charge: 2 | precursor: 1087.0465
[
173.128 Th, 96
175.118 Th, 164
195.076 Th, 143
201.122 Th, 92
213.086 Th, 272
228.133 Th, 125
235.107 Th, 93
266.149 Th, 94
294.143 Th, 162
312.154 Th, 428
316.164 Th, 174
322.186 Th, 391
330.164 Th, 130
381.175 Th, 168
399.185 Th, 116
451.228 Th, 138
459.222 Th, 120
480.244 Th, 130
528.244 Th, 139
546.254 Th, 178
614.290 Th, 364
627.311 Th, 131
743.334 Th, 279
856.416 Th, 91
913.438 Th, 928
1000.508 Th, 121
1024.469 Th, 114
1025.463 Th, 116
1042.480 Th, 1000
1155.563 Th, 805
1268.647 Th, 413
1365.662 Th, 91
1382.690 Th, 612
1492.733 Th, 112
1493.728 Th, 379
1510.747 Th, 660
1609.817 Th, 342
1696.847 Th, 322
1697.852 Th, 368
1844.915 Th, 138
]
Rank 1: ETVFSVQNLIEGLEYEFR
Estimated probability: 0.99
Other possibilities: -
Chemical formula: C99H149N23O32
Monoisotopic mass: 2172.0739 Da
Mass error: +2.1 ppm
Share of listed intensity explained: 87%
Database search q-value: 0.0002
Protein's organism: Mus musculus
Order not shown by the fragments: E1-V3
Fragment annotation:
[
173.128 Th, 96 internal-TV-CO
175.118 Th, 164 y1
195.076 Th, 143 none
201.122 Th, 92 internal-TV
213.086 Th, 272 b2-H2O
228.133 Th, 125 internal-VQ
235.107 Th, 93 internal-FS
266.149 Th, 94 none
294.143 Th, 162 none
312.154 Th, 428 b3-H2O
316.164 Th, 174 none
322.186 Th, 391 y2
330.164 Th, 130 b3
381.175 Th, 168 none
399.185 Th, 116 none
451.228 Th, 138 y3
459.222 Th, 120 b4-H2O
480.244 Th, 130 none
528.244 Th, 139 none
546.254 Th, 178 b5-H2O
614.290 Th, 364 y4
627.311 Th, 131 none
743.334 Th, 279 y5
856.416 Th, 91 y6
913.438 Th, 928 y7
1000.508 Th, 121 b9-H2O
1024.469 Th, 114 y8-H2O
1025.463 Th, 116 y8-NH3
1042.480 Th, 1000 y8
1155.563 Th, 805 y9
1268.647 Th, 413 y10
1365.662 Th, 91 y11-NH3
1382.690 Th, 612 y11
1492.733 Th, 112 y12-H2O
1493.728 Th, 379 y12-NH3
1510.747 Th, 660 y12
1609.817 Th, 342 y13
1696.847 Th, 322 y14
1697.852 Th, 368 y14 iso1
1844.915 Th, 138 none
]

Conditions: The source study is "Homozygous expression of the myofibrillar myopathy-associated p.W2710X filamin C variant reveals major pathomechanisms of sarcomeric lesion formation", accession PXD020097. Sample origin: Mus musculus. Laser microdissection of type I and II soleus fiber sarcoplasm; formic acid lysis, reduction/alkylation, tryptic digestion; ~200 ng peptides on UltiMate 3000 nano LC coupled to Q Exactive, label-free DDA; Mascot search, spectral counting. Sample details: material: soleus muscle fiber sarcoplasm, laser-microdissected; extract: tryptic digest. Digestion protease: trypsin. Spectra were acquired on Q Exactive.